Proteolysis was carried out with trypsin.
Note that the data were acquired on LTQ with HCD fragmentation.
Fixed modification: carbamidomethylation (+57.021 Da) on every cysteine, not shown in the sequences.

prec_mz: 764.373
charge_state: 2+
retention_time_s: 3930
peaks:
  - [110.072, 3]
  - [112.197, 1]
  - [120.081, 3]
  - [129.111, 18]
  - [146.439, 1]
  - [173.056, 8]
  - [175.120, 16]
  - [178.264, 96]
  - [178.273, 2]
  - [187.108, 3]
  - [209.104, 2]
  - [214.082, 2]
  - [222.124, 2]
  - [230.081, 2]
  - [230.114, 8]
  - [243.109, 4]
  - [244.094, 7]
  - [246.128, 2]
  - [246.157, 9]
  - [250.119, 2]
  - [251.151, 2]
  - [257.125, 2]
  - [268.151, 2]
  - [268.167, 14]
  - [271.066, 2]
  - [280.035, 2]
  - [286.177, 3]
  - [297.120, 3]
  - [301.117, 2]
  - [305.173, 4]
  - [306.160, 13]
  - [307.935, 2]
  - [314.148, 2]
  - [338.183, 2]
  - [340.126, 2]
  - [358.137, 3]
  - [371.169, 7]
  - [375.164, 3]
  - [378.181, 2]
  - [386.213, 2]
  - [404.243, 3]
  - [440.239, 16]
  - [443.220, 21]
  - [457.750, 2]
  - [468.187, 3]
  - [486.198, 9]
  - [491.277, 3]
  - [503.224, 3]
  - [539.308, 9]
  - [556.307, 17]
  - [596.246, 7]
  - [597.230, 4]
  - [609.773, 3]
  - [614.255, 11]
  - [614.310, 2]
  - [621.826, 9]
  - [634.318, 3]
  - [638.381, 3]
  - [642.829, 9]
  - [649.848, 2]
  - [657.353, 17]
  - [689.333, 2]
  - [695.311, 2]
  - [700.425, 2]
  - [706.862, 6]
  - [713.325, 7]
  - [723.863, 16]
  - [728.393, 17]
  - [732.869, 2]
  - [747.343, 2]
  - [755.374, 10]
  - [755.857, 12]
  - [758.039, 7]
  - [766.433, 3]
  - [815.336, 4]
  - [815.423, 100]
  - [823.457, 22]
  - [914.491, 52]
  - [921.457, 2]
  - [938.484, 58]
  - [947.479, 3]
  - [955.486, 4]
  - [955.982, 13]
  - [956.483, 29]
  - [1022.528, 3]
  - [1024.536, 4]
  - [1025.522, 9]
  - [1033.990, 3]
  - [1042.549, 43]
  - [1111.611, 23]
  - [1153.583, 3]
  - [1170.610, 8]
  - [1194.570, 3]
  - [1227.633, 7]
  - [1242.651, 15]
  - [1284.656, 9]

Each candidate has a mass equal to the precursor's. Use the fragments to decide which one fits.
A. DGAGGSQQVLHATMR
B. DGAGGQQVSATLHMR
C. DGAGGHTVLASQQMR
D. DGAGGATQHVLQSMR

DGAGGQQVSATLHMR, listed as B. Count of matched b and y ions: 13 for A, 22 for B, 14 for C and 12 for D.

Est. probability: 0.99
Annotated peaks: imm. H at 110.072 | b2 at 173.056 | y1 at 175.120 | internal VS at 187.108 | internal GGQ at 243.109 | b3 at 244.094 | internal LH at 251.151 | internal QQ at 257.125 | internal ATL-18 at 268.167 | internal ATL at 286.177 | b4 at 301.117 | y2 at 306.160 | internal GQQ at 314.148 | b5-18 at 340.126 | b5 at 358.137 | internal GGQQ at 371.169 | y3 at 443.220 | y8(2+) at 457.750 | b6-18 at 468.187 | b6 at 486.198 | y4 at 556.307 | b7-18 at 596.246 | b7-17 at 597.230 | b7 at 614.255 | y12-17(2+) at 634.318 | y12(2+) at 642.829 | y5 at 657.353 | b8-18 at 695.311 | y14(2+) at 706.862 | b8 at 713.325 | y6 at 728.393 | prec-18(2+) at 755.374 | prec-17(2+) at 755.857 | y7 at 815.423 | y8 at 914.491 | y9-18 at 1024.536 | y9-17 at 1025.522 | y9 at 1042.549 | y10-17 at 1153.583 | y10 at 1170.610 | y11 at 1227.633 | y12 at 1284.656